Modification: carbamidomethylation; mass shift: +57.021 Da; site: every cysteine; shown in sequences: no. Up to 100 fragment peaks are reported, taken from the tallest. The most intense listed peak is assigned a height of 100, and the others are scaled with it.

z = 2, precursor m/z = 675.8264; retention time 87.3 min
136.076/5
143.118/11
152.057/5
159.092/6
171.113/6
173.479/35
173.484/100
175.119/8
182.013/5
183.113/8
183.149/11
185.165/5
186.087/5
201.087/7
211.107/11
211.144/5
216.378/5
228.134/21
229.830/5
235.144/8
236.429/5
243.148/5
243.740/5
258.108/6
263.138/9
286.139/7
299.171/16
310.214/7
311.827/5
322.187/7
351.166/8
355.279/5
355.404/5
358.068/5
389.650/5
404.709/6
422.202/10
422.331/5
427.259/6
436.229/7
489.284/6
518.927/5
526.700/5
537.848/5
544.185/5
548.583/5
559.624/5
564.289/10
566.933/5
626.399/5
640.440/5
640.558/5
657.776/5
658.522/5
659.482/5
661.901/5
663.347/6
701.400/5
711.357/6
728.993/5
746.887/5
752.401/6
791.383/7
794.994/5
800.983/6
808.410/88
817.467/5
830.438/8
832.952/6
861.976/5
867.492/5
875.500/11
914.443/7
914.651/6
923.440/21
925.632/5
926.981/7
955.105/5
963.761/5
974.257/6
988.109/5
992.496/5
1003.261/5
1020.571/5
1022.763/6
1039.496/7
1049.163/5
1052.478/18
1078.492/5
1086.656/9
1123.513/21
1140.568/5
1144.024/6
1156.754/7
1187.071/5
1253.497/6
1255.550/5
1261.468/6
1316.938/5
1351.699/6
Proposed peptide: INAEDPFQNFR
Conf.: 99%
Close rivals: none found
Formula: C60H87N17O19
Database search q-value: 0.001
Matched peaks: 175.12 [y_1], 211.11 [b_2-17], 228.13 [b_2], 299.17 [b_3], 322.19 [y_2], 404.71 [y_6^2], 436.23 [y_3], 564.29 [y_4], 711.36 [y_5], 791.38 [y_6-17], 808.41 [y_6], 923.44 [y_7], 1052.48 [y_8], 1123.51 [y_9]

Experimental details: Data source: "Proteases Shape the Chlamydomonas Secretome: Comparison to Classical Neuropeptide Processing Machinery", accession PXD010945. Species of origin: Chlamydomonas reinhardtii. Soluble secretome of mating Chlamydomonas reinhardtii gametes (plus and minus mixed) was analysed to find proteases and cleaved extracellular matrix proteins such as pherophorins. Proteins were fractionated by SDS-PAGE gel slices and identified by LC-MS/MS. Runs are replicate secretome preparations without a comparison between conditions. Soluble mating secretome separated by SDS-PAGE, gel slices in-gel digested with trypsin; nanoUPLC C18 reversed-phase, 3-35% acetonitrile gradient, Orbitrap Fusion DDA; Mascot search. Protein digestion was performed with trypsin. Acquired on Orbitrap Fusion with HCD.